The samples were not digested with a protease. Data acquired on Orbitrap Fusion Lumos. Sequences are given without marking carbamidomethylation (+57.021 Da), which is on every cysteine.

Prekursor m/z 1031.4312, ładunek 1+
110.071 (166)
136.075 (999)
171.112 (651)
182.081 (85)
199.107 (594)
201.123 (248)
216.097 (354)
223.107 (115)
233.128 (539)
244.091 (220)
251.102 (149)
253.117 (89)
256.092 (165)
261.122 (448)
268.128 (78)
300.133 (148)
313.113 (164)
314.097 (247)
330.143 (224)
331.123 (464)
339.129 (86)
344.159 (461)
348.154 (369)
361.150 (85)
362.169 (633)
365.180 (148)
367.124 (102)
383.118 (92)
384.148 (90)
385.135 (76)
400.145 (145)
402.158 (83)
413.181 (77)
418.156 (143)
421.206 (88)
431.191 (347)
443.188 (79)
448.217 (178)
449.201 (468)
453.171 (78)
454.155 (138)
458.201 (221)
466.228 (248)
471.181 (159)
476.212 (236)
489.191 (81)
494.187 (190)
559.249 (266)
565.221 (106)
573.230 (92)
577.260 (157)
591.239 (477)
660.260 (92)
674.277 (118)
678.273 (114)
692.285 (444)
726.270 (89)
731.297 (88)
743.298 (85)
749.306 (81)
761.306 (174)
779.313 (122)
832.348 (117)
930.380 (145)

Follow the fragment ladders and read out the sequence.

Since the precursor at m/z 1031.4312 has charge 1+, its neutral mass is 1030.424 Da.

Reading from the C-terminal end, the y series starts at water plus a proton (19.018):
y1 182.081: +163.063 = Y
y2 253.117: +71.036 = A
y? 930.380: +677.263 = residues not identified by this step
MH+ minus the last y ion: 101.05 = T

b series, reading in from the N-terminus, initial value a proton (1.007):
b2 199.107: +198.100 = a gap consistent with P + T
b3 362.169: +163.062 = Y
b4 449.201: +87.032 = S
b5 577.260: +128.059 = Q
b6 692.285: +115.025 = D
b7 779.313: +87.028 = S
Step from the last b ion to MH+ less water: 234.11 = a gap consistent with A + Y, or F + S, or H + P

Joining the ladders at b 199.107 and y 930.380: 97.05 = P

TPYSQDSAY is the matched peptide, and its calculated mass is 1030.424 Da.

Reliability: secure
Peaks accounted for: imm. Y (136.075); a2 (171.112); y1 (182.081); b2 (199.107); y2 (253.117); internal SQD-H2O (313.113); internal PYS-H2O (330.143); internal SQD (331.123); internal PYS (348.154); b3 (362.169); internal QDSA (402.158); internal SQDS (418.156); a4 (421.206); b4-H2O (431.191); b4 (449.201); internal PYSQ (476.212); internal YSQD (494.187); b5-H2O (559.249); y5-H2O (565.221); b5 (577.260); internal PYSQD (591.239); b6-H2O (674.277); internal PYSQDS (678.273); b6 (692.285); b7-H2O (761.306); b7 (779.313); b8-H2O (832.348); y8 (930.380)